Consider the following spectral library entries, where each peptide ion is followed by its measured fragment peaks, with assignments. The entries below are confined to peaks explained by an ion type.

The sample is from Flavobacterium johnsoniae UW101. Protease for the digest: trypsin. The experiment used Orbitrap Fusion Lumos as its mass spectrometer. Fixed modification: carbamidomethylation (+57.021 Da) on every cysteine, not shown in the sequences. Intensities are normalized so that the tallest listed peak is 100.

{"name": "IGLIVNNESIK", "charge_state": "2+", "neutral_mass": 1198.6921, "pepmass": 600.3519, "peaks": [[803.424,100,"y7"],[916.507,50,"y8"],[284.196,49,"b3"],[704.356,48,"y6"],[1086.612,36,"y10"],[171.112,21,"b2"],[199.180,18,"int(LI-28)"],[369.285,12,"a4"],[590.313,10,"y5"],[347.228,10,"y3"],[1029.591,9,"y9"],[147.112,7,"y1"],[227.175,6,"int(LI)"],[687.331,5,"y6-17"],[143.117,5,"a2"],[383.264,5,"int(GLIV)"],[786.400,5,"y7-17"],[129.102,5,"y1-18"],[397.280,4,"b4"],[476.271,4,"y4"],[213.159,4,"int(IV)"],[185.164,3,"int(IV-28)"],[899.485,3,"y8-17"],[229.093,3,"int(NN)"],[445.168,3,"int(NNES)"],[260.196,3,"y2"],[1069.583,3,"y10-17"],[785.412,3,"y7-18"],[457.203,2,"int(VNNE)"],[358.136,2,"int(NNE)"],[331.125,2,"int(NES)"],[244.092,2,"int(NE)"],[130.086,2,"y1-17"],[458.261,2,"y4-18"],[313.113,1,"int(NES-18)"],[402.216,1,"y7^2+"],[214.118,1,"int(VN)"]]}
ID confidence: firm, 99%